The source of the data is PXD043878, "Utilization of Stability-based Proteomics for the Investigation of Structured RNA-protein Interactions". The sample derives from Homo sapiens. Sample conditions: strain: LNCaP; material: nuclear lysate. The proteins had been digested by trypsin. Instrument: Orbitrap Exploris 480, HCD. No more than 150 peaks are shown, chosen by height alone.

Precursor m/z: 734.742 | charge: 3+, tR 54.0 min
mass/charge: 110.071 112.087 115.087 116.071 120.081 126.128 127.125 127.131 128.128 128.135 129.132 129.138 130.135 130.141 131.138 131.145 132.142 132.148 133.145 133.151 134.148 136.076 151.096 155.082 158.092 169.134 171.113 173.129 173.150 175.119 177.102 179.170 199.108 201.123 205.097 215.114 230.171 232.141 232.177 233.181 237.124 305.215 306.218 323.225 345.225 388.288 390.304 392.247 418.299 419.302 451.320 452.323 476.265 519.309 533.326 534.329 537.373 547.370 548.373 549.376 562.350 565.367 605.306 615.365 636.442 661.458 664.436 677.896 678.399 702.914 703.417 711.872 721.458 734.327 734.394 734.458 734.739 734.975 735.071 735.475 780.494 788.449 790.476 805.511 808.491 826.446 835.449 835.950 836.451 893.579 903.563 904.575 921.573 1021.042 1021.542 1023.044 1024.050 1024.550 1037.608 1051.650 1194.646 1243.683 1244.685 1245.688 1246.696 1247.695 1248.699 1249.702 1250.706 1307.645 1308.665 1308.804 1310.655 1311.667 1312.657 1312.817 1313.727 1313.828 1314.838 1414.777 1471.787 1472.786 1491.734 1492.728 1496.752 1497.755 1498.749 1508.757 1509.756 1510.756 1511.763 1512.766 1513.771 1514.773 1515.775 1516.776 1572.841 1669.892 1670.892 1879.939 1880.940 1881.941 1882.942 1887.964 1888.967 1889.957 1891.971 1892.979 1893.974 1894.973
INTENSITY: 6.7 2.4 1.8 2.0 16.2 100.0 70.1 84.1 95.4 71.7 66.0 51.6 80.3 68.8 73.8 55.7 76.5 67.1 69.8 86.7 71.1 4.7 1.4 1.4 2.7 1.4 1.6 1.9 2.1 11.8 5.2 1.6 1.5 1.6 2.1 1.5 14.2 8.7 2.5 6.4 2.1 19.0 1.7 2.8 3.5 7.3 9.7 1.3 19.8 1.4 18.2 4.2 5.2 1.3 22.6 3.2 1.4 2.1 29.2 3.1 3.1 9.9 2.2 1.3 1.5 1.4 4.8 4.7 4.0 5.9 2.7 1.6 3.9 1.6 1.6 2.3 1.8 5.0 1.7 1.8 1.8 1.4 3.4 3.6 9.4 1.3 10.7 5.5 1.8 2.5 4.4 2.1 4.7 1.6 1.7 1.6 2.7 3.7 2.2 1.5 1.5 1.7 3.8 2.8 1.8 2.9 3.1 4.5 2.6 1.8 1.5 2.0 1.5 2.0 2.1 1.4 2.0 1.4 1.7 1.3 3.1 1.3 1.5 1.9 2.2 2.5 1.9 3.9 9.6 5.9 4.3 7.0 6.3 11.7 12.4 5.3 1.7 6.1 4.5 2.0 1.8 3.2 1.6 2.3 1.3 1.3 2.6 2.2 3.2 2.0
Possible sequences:
1. [+304.2071]-LDPTGTFEK[+304.2071]EMIGR [99%]
PTMs: a TMTpro tag on the N-terminus and a TMTpro tag on K9 | Formula: C85[13C]14H162N20[15N]4O29S | Share of listed intensity explained: 79% | Backbone bonds with an ion: 12 of 13 | Protein: 2,4-dienoyl-CoA reductase [(3E)-enoyl-CoA-producing], mitochondrial (DECR1, Q16698) | Protein positions: 252-265
Marked peaks:
Imm-R-NH3 112.09
Imm-F 120.08
reporter 126.13
reporter 127.13
reporter 127.13
reporter 128.13
reporter 128.14
reporter 129.13
reporter 129.14
reporter 130.14
reporter 130.14
reporter 131.14
reporter 131.15
reporter 132.14
reporter 132.15
reporter 133.15
reporter 133.15
reporter 134.15
y1-NH3 158.09
y1 175.12
y2-NH3 215.11
y2 232.14
intact tag 305.22
intact tag M+1 306.22
y3 345.23
a1 390.30
b1 418.30
b1 M+1 419.30
y4 476.27
y6²⁺ 519.31
b2 533.33
b2 M+1 534.33
y5 605.31
p³⁺ 734.74
p³⁺ M+1 735.07
b5 788.45
y12-H2O²⁺ 826.45
y12²⁺ 835.45
y12²⁺ M+1 835.95
y12²⁺ M+2 836.45
y6 1037.61
y8 1313.73
y9 1414.78
y10 1471.79
y10 M+1 1472.79
y11 1572.84
y12 1669.89
y12 M+1 1670.89